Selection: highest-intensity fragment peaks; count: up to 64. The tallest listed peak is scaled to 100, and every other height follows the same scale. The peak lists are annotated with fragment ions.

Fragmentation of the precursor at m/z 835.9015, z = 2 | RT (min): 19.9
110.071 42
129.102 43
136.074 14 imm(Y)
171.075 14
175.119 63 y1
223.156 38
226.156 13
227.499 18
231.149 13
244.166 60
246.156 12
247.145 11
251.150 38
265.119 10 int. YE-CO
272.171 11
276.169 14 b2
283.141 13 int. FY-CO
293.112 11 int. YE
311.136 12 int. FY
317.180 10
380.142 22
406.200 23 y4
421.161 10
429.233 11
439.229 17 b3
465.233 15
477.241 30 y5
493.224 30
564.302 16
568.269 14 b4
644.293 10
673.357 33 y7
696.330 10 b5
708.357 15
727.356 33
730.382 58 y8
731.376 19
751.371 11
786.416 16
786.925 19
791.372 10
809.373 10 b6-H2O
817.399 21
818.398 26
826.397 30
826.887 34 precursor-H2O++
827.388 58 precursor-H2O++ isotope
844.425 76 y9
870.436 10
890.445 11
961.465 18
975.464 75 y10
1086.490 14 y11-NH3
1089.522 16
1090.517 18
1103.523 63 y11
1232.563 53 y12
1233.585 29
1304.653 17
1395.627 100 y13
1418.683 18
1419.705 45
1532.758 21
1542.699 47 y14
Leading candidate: KFYEQMNGPVAGSSR - 99%
Formula: C72H111N21O23S
Precursor mass error: +0.1 ppm
Intensity explained: 50%
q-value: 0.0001
Measured neutral mass: 1669.788 Da

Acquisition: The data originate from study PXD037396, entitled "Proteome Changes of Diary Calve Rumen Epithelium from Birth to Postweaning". The sample was sourced from Bos taurus. Sample conditions: strain: Holstein; material: rumen epithelium. Peptides were produced with trypsin as the protease. Note that the data were acquired on Q Exactive HF with HCD fragmentation.